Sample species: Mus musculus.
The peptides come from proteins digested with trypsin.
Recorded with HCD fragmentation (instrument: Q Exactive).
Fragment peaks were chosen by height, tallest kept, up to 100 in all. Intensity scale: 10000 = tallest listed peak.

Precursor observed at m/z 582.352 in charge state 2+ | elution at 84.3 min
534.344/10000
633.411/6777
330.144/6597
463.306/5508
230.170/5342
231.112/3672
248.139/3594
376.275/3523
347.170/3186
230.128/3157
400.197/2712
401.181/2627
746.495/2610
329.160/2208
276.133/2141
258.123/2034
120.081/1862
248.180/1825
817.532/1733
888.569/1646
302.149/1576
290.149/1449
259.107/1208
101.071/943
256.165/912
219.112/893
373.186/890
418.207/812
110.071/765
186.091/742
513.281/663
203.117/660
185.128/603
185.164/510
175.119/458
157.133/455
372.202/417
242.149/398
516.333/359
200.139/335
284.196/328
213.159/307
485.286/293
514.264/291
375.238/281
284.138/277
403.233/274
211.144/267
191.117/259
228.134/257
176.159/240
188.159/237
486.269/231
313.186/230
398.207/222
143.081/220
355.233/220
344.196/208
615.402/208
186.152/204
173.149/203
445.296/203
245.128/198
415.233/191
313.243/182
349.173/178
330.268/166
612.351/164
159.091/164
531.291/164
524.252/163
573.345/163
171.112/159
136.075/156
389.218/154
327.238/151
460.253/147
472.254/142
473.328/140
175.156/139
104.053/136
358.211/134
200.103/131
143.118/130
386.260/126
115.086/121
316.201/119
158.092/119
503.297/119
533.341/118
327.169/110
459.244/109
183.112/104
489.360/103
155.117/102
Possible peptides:
1. QFAALVASK[TMT6plex]: firm
Mods: a TMT 6/10/11-plex tag on K9
Theoretical neutral mass: 1162.6913 Da
Matched intensity: 78%
Cleavages seen: 7 of 8
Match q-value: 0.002
Protein: 26S proteasome non-ATPase regulatory subunit 1 (Psmd1, Q3TXS7)
Protein positions: 58-66
Species: Mus musculus
Measured neutral mass: 1162.689 Da
Stretches of unproven order: Q1-F2
Peak labels: 101.071 -> a1, 115.086 -> int. AA-CO, 120.081 -> imm F, 143.081 -> int. AA, 143.118 -> int. VA-CO, 157.133 -> int. AL-CO, 171.112 -> int. VA, 185.128 -> int. AL, 185.164 -> int. LV-CO, 191.117 -> int. FA-CO, 213.159 -> int. LV, 219.112 -> int. FA, 230.170 -> intact tag, 248.139 -> a2, 256.165 -> int. AAL, 258.123 -> b2-H2O, 259.107 -> b2-NH3, 276.133 -> b2, 284.196 -> int. ALV, 290.149 -> int. FAA, 329.160 -> b3-H2O, 330.144 -> b3-NH3, 347.170 -> b3, 355.233 -> int. AALV, 376.275 -> y1, 400.197 -> b4-H2O, 401.181 -> b4-NH3, 403.233 -> int. FAAL, 418.207 -> b4, 445.296 -> y2-H2O, 463.306 -> y2, 503.297 -> a5, 513.281 -> b5-H2O, 514.264 -> b5-NH3, 516.333 -> y3-H2O, 531.291 -> b5, 534.344 -> y3, 573.345 -> precursor-H2O^2, 612.351 -> b6-H2O, 615.402 -> y4-H2O, 633.411 -> y4, 746.495 -> y5, 817.532 -> y6, 888.569 -> y7